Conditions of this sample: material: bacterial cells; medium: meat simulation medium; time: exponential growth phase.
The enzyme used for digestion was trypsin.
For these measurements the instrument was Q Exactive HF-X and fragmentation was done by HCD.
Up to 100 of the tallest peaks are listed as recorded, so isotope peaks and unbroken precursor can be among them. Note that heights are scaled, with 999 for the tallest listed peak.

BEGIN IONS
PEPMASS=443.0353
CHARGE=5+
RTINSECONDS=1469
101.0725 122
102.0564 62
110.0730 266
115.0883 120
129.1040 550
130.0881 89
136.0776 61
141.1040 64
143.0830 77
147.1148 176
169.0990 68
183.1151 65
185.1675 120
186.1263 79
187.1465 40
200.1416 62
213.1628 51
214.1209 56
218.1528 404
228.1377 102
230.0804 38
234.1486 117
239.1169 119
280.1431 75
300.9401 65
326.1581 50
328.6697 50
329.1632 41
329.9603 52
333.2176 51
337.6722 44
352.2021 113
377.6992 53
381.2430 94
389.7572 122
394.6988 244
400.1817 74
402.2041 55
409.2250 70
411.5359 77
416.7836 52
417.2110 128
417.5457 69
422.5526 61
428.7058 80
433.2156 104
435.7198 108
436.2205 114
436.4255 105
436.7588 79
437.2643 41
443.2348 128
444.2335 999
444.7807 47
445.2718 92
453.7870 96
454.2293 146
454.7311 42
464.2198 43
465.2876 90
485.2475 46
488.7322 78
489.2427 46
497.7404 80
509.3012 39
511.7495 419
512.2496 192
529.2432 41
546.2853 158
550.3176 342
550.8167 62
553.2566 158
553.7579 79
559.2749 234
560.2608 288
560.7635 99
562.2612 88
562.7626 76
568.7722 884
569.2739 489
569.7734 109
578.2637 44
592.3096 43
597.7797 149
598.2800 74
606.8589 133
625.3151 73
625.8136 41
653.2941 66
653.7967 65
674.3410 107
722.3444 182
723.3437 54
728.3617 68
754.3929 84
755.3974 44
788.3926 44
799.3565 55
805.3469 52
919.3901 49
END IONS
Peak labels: y1 = 147.1148, y2 = 234.1486, y3 = 333.2176, y6 = 728.3617, y7++ = 433.2156, y8++ = 497.7404, y9++ = 562.2612, y10++ = 597.7797, b2 = 239.1169, b3 = 352.2021, b4 = 465.2876, b7++ = 381.2430, b8++ = 445.2718, b9++ = 509.3012, y1-H2O = 129.1040, y1-NH3 = 130.0881, y8-H2O++ = 488.7322, y9-H2O++ = 553.2566, y11-NH3++ = 653.2941, Imm-Q = 101.0725, Imm-E = 102.0564, Imm-H = 110.0730, y9-H2O++ isotope = 553.7579, y9++ isotope = 562.7626, y10++ isotope = 598.2800, y11-NH3++ isotope = 653.7967
Suggested sequence: HTIIKPAQQAEEHHEEVSK [0.99]
Modified residues: none; Bonds covered: 13 of 18; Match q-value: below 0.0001; From protein: DUF3042 family protein (KII88_07185, A0AB35G150); Protein's organism: Leuconostoc gelidum; Neutral mass: 2210.140 Da; Stretches of unproven order: H1-T2, K5-A7, H14-E16